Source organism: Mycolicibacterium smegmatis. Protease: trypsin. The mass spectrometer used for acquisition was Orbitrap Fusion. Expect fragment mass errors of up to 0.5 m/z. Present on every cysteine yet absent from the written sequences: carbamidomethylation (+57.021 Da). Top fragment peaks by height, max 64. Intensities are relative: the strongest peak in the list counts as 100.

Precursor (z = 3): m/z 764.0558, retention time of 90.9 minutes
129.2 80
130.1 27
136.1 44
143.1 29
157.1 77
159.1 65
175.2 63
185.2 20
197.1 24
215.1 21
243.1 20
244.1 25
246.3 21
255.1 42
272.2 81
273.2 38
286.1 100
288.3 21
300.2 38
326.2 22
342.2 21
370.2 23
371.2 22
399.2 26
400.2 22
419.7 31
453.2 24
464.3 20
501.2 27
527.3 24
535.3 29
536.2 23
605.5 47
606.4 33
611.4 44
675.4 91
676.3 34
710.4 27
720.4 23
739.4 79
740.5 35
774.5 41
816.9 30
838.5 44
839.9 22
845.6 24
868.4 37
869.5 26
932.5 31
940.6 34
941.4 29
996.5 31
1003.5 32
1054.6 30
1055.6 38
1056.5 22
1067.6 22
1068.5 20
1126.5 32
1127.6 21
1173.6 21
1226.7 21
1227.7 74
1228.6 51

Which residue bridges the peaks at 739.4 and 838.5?
Observed 99.1, residue mass 99.1, matched to valine (V).

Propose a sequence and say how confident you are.
GVEITTGPLGQGLASAVGM(+15.99)AM(+15.99)AAR
P(correct): 0.99
Other possibilities: none

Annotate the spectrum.
- 129.2: a(2)
- 157.1: b(2)
- 159.1: y(3)(2+)
- 175.2: y(1)
- 246.3: y(2)
- 286.1: b(3)
- 370.2: y(7)(2+)
- 399.2: b(4)
- 419.7: y(8)(2+)
- 464.3: y(4)
- 527.3: b(11)(2+)
- 535.3: y(5)
- 739.4: y(7)
- 740.5: y(7) iso1
- 816.9: y(17)(2+)
- 838.5: y(8)
- 845.6: y(18)(2+)
- 868.4: b(9)
- 869.5: b(9) iso1
- 996.5: y(10)
- 1067.6: y(22)(2+) or y(11)

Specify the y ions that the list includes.
y1, y2, y3, y4, y5, y7, y8, y10, y17 and y18.

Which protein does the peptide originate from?
Transketolase (tkt, A0QWY0), residues 127 to 150.

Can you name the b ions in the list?
b2, b3, b4, b9 and b11.